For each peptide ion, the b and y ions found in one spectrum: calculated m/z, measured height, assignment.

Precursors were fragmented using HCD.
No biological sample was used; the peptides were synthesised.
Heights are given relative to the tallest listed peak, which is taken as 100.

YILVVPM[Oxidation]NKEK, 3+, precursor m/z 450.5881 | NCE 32
147.113 (35) "y(1)"; 277.155 (29) "b(2)";
333.168 (1) "y(5)++"; 381.694 (94) "y(6)++";
390.239 (7) "b(3)"; 404.250 (4) "y(3)";
431.229 (28) "y(7)++"; 480.763 (2) "y(8)++";
489.307 (2) "b(4)"; 518.293 (9) "y(4)";
537.305 (7) "y(9)++"; 537.804 (5) "b(9)++";
593.847 (2) "y(10)++"; 602.326 (1) "b(10)++";
665.329 (8) "y(5)"; 762.381 (100) "y(6)";
861.450 (26) "y(7)"; 960.518 (6) "y(8)";
1073.602 (1) "y(9)"

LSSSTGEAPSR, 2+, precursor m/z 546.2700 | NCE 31
175.119 (7) "y(1)"; 201.123 (48) "b(2)";
262.151 (3) "y(2)"; 288.155 (4) "b(3)";
359.204 (27) "y(3)"; 402.696 (4) "y(8)++";
430.241 (43) "y(4)"; 446.212 (4) "y(9)++";
489.728 (4) "y(10)++"; 559.283 (21) "y(5)";
616.305 (100) "y(6)"; 662.299 (2) "b(7)";
717.353 (56) "y(7)"; 733.336 (3) "b(8)";
804.385 (46) "y(8)"; 891.417 (100) "y(9)";
978.449 (51) "y(10)"

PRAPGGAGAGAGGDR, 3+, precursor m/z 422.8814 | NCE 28
175.119 (10) "y(1)"; 238.117 (8) "y(5)++";
266.627 (5) "y(6)++"; 268.651 (7) "b(6)++";
302.146 (3) "y(7)++"; 304.169 (18) "b(7)++";
330.657 (3) "y(8)++"; 332.680 (33) "b(8)++";
347.167 (9) "y(3)"; 368.198 (15) "b(9)++";
396.709 (19) "b(10)++"; 404.189 (72) "y(4)";
432.228 (4) "b(11)++"; 475.226 (27) "y(5)";
532.247 (100) "y(6)"; 536.294 (18) "b(6)";
603.284 (13) "y(7)"; 607.331 (20) "b(7)";
660.306 (17) "y(8)"; 664.353 (63) "b(8)";
735.390 (12) "b(9)"; 792.411 (12) "b(10)"